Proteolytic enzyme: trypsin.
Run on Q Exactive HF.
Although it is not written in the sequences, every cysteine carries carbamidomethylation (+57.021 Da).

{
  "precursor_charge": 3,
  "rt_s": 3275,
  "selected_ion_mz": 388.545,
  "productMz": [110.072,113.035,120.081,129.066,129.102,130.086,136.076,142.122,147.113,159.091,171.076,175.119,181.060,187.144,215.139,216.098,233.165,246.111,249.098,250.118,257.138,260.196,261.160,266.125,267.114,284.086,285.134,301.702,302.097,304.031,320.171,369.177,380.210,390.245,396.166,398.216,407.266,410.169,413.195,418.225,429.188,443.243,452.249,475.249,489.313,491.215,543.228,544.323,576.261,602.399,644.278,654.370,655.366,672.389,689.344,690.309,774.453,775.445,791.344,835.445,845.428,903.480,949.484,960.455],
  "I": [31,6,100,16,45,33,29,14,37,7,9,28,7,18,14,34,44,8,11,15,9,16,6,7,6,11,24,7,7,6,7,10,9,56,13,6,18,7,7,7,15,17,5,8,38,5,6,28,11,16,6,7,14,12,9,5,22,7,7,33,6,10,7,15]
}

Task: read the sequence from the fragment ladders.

With m/z 388.545 and charge 3+, the precursor has a neutral mass of 1162.613 Da.

y fragments, read from the C-terminus, starting with one water and one proton (19.018):
y1 147.113: +128.095 = K
y2 260.196: +113.083 = L/I
y3 407.266: +147.070 = F
y4 544.323: +137.057 = H
y5 672.389: +128.066 = Q
y6 835.445: +163.056 = Y
y7 949.484: +114.039 = N
From the last y ion to the intact peptide (MH+): 214.14 = maybe L/I + T; order not shown

These singly charged ions give only part of the sequence: [gap 214.14]NYQHFLK. Each L may be isoleucine.

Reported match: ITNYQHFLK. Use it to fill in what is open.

The gap of 214.14 is IT, calculated 214.132.
Whole peptide: calculated 1162.613 Da, measured 1162.613.

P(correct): 99%
Annotation: imm(F) at 120.081, y1-H2O at 129.102, internal-FL-CO at 233.165, y1 at 147.113, internal-TN at 216.098, y1-NH3 at 130.086, y6 at 835.445, imm(H) at 110.072, imm(Y) at 136.076, y4 at 544.323, internal-HF at 285.134, a2 at 187.144, y3 at 407.266, y2 at 260.196, internal-YQH at 429.188, b2 at 215.139, y5 at 672.389, internal-HF-CO at 257.138, y7^2 at 475.249, internal-QH at 266.125, y7 at 949.484, internal-QHF at 413.195, y6^2 at 418.225, internal-FL at 261.160, internal-HFL at 398.216, internal-NYQH at 543.228